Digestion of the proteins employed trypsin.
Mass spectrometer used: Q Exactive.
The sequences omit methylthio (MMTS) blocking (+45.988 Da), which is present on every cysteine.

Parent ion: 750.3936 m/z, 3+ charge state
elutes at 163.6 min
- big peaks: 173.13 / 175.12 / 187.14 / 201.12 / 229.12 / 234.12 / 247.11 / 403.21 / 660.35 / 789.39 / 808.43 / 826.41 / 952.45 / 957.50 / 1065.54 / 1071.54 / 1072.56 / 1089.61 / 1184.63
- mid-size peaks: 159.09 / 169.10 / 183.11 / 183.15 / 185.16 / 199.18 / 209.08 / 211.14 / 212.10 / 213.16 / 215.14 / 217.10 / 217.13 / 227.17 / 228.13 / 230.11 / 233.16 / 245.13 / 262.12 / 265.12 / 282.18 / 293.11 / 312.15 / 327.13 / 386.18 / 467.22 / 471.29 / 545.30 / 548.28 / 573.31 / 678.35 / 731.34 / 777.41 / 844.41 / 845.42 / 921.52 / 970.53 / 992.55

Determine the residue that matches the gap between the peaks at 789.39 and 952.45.
The distance between the peaks is 163.06, which fits the residue mass of tyrosine (Y), 163.06.

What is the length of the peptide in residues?
The peptide has 19 residues.

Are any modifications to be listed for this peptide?
Modifications to report: none.

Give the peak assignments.
175.12  y1
183.15  internal IP-CO
187.14  internal TL-CO
199.18  internal LL-CO
211.14  internal IP
215.14  internal TL
227.17  internal LL
228.13  internal LN
247.11  internal YT-H2O
265.12  internal YT
293.11  internal YE
386.18  y3-NH3
403.21  y3
467.22  b4
573.31  y5
660.35  y6
731.34  b6
789.39  y7
826.41  b7-H2O
844.41  b7
952.45  y8
957.50  b8
1065.54  y9
1071.54  b9
1184.63  b10

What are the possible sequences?
ESHIYTLLNIIYESGIPMR
Confidence: 99%

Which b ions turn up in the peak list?
b4, b6, b7, b8, b9 and b10.

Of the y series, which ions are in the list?
y1, y3, y5, y6, y7, y8 and y9.

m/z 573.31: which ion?
The peak at m/z 573.31 belongs to y5, i.e. the last 5 residues (GIPMR), charge 1+.